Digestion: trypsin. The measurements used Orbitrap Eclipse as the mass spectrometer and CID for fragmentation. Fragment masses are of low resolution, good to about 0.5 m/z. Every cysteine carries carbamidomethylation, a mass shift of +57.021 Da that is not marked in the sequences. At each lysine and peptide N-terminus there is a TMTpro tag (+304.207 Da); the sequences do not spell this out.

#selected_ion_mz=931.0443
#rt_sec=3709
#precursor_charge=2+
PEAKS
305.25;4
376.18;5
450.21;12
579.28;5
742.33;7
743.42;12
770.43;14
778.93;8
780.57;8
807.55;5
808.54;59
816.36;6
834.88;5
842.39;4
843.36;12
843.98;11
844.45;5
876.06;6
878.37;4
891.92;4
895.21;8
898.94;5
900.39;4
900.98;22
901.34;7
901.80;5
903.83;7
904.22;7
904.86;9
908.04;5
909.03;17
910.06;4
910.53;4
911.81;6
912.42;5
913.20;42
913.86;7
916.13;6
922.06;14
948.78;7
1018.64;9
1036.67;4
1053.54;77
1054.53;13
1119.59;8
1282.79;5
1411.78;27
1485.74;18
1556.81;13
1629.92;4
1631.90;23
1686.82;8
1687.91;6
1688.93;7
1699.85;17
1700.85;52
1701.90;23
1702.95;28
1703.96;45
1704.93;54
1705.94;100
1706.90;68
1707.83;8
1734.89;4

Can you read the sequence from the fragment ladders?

From precursor m/z 931.0443 and charge 2+, the neutral mass comes to 1860.074 Da.

The y series goes from the C-terminus, and its starting value is water plus a proton (19.018):
y? 450.21: +431.19 = an unassigned stretch
y? 579.28: +129.07 = E
y? 742.33: +163.05 = Y
y? 843.36: +101.03 = T
y? 1053.54: +210.18 = maybe L/I + P; order not shown
y? 1485.74: +432.20 = K(+304.21)
Beyond the last y ion, up to the whole peptide (MH+): 375.34 = A with the terminal +304.21

b ladder from the N-terminus, baseline proton = 1.007:
b1 376.18: +375.17 = A with the terminal +304.21
b2 808.54: +432.36 = K(+304.21)
b4 1018.64: +210.10 = maybe L/I + P; order not shown
b5 1119.59: +100.95 = T
b6 1282.79: +163.20 = Y
b7 1411.78: +128.99 = E
b9 1686.82: +275.04 = maybe C(+57.02) + D, or F + Q, or M(+15.99) + Q; order not shown
Remainder from the last b ion to MH+ minus water: 156.25 = R

These singly charged ions give only part of the sequence: AK<210.10>TYE<275.04>R.

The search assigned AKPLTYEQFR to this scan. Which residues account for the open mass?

210.10 = PL (calculated 210.137)
275.04 = QF (calculated 275.127)
The whole peptide comes to 1860.075 Da, against 1860.074 measured.

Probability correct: 0.99
Fragment ions: {"450.21": "y3", "579.28": "y4", "742.33": "y5", "843.36": "y6", "1053.54": "y8", "1485.74": "y9", "743.42": "y9++", "376.18": "b1", "808.54": "b2", "1018.64": "b4", "1119.59": "b5", "1282.79": "b6", "1411.78": "b7", "770.43": "b8++", "1686.82": "b9", "843.98": "b9++", "305.25": "y2-NH3", "780.57": "a2", "922.06": "prec-H2O++", "1054.53": "y8 M+1", "1687.91": "b9 M+1"}